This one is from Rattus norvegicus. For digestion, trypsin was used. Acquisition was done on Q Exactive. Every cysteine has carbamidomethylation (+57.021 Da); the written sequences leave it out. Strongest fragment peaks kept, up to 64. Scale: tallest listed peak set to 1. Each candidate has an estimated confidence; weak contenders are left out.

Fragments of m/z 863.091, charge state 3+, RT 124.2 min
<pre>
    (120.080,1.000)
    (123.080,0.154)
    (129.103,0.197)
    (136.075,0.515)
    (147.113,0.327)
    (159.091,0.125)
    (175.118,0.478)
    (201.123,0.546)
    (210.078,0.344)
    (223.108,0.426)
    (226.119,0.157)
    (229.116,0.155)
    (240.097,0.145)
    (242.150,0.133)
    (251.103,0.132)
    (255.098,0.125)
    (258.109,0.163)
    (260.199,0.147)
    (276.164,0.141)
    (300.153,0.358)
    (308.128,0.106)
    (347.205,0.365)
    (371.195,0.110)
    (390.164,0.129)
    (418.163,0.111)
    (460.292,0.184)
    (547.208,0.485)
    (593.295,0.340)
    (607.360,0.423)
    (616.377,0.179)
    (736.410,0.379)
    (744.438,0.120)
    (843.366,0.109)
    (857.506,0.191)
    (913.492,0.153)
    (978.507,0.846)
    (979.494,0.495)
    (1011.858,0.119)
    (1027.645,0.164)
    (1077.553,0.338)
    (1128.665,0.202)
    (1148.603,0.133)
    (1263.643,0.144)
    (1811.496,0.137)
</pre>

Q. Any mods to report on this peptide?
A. No, there is none to report.

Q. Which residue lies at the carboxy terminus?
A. Arginine, R.

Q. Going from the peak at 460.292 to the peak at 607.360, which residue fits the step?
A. The difference is 147.068, which corresponds to phenylalanine (F), residue mass 147.068.

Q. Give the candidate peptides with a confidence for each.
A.
#1 SYGAGELLDFSLADAVNQEFLATR (confidence 0.99)

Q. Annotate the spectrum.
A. 120.080 is imm F; 136.075 is imm Y; 175.118 is y1; 201.123 is int. SL; 223.108 is a2; 240.097 is int. QE-H2O; 251.103 is b2; 258.109 is int. QE; 276.164 is y2; 308.128 is b3; 347.205 is y3; 371.195 is int. AGEL; 460.292 is y4; 547.208 is b6-H2O; 607.360 is y5; 736.410 is y6; 978.507 is y8; 1077.553 is y9; 1148.603 is y10; 1263.643 is y11

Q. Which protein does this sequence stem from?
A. Desmin (Des, P48675), residues 81 to 104.

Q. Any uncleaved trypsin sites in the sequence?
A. None.